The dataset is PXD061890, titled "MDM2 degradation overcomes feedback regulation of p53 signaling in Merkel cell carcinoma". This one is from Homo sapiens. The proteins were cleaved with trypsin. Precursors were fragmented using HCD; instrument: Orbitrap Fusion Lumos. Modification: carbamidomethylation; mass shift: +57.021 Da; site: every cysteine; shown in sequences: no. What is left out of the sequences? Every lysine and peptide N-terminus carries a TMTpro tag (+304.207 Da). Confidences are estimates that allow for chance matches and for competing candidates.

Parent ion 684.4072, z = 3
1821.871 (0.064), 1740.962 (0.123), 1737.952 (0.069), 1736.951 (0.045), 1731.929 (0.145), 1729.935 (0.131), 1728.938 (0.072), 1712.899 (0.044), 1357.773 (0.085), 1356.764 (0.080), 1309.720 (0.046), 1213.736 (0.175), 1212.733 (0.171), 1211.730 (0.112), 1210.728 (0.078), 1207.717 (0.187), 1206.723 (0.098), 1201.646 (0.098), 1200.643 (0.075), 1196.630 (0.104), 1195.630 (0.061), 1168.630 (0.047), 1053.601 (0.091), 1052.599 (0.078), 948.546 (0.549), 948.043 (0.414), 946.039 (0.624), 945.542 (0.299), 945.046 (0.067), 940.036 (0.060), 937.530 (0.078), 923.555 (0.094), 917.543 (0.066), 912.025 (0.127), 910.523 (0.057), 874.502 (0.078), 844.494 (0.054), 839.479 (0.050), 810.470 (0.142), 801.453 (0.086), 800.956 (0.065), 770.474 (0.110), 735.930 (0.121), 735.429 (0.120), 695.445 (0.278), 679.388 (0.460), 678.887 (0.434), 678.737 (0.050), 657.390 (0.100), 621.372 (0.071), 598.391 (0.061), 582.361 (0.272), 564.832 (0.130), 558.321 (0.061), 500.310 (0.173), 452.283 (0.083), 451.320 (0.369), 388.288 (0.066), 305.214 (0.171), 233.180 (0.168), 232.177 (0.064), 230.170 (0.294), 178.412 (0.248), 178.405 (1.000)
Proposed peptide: FKDELDIMK
P(correct): 0.99
Could also be: none
Modifications: only the fixed ones
Mass error: +2.1 ppm
Bonds covered: 7 of 8
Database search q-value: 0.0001
From protein: Trafficking protein particle complex subunit 6B (TRAPPC6B, Q86SZ2)
Residues: 58-66
Taxon: Homo sapiens
Measured neutral mass: 2050.200 Da
Peak assignments: y1 +K (451.320) | y2 +M (582.361) | y3 +I (695.445) | y4 +D (810.470) | y5 +L (923.555) | y6 +E (1052.599) | b1 +F (452.283) | b3++ +KD (500.310) | b4++ +E (564.832) | b5++ +L (621.372) | b6 +D (1356.764) | b6++ (678.887) | b7++ +I (735.429) | b8++ +M (800.956) | prec-NH3+++ (678.737) | tag ion (305.214) | b6++ 13C (679.388) | b7++ 13C (735.930) | b8++ 13C (801.453) | y6 13C (1053.601) | b6 13C (1357.773)